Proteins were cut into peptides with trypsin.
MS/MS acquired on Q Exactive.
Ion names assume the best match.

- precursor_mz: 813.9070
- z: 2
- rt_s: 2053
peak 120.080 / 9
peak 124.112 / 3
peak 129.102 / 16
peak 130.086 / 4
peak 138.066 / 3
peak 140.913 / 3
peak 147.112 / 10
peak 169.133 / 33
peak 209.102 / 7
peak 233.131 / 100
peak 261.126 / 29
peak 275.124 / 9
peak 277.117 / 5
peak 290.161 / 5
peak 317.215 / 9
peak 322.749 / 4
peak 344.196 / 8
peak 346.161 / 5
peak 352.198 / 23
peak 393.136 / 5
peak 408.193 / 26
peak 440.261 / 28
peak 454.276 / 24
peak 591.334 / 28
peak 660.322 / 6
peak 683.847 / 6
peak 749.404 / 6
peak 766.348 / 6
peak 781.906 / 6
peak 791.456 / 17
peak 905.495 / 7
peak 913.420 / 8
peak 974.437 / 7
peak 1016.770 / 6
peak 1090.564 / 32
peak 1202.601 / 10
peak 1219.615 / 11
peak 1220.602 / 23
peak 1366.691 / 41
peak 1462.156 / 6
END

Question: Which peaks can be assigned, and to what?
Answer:
147.112  y1
317.215  y3
454.276  y4
591.334  y5
791.456  y7
905.495  y8
1090.564  y10
1219.615  y11
1366.691  y12
683.847  y12 2+
261.126  b2
408.193  b3
129.102  y1-H2O
130.086  y1-NH3
1202.601  y11-NH3
344.196  b3-CH4SO
233.131  a2
781.906  parent-CH4SO 2+
209.102  int HA
275.124  int HH
277.117  int FE
346.161  int HHA
120.080  imm F

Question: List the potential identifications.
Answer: M(ox)IFEGQNSIHHAVK (confidence 99%)

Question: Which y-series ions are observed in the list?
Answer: y1, y3, y4, y5, y7, y8, y10, y11 and y12.

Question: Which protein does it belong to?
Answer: LMAN1 (MEDL_21313, A0A8S3REJ3), residues 654 to 667; it is shared, with other genes numbering 1.

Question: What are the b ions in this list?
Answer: b2 and b3.

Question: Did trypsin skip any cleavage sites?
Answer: None were missed.